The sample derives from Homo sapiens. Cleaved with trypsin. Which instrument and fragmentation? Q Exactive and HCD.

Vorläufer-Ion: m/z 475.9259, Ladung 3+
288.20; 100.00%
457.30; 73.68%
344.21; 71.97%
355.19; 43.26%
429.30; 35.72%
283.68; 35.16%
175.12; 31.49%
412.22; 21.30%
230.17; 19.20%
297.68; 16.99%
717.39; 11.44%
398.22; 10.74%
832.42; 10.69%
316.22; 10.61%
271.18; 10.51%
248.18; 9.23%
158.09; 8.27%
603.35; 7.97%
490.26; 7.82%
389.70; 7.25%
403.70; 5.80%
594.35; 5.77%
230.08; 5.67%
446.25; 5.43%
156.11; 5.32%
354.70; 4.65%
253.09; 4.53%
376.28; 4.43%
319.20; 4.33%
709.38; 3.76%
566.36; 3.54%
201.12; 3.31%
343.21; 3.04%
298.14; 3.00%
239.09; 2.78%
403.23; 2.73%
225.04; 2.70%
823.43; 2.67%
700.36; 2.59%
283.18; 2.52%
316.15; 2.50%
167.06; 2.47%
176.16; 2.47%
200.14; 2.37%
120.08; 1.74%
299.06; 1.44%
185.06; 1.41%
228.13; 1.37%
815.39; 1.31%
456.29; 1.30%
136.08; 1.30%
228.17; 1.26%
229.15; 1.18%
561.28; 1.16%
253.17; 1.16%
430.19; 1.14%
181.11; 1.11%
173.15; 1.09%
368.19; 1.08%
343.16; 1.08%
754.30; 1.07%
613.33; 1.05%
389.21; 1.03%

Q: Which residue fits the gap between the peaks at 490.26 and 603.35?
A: The residue mass of leucine or isoleucine (L/I) is 113.08, which matches the gap of 113.09.

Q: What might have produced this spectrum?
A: (+229.16)-NLHDNLSDLR
Chance of being right: 0.99

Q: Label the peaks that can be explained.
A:
y1-NH3: 158.09
y1: 175.12
int NL-CO: 200.14
int LS: 201.12
int NL: 228.13
int DN: 230.08
whole tag: 230.17
int HD: 253.09
y2-NH3: 271.18
y2: 288.20
b3²⁺: 297.68
int LSD-H2O: 298.14
int LSD: 316.15
a1: 316.22
int DNL: 343.16
b1: 344.21
b4²⁺: 355.19
y3: 403.23
b5-NH3²⁺: 403.70
b5²⁺: 412.22
a2: 429.30
int DNLS: 430.19
b2: 457.30
y4: 490.26
b8-NH3²⁺: 561.28
a3: 566.36
b3: 594.35
y5: 603.35
y6-NH3: 700.36
b4: 709.38
y6: 717.39
y7-NH3: 815.39
b5: 823.43
y7: 832.42

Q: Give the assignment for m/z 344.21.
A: The annotation at m/z 344.21 is b1, which stands for the first residue (N), charge 1+.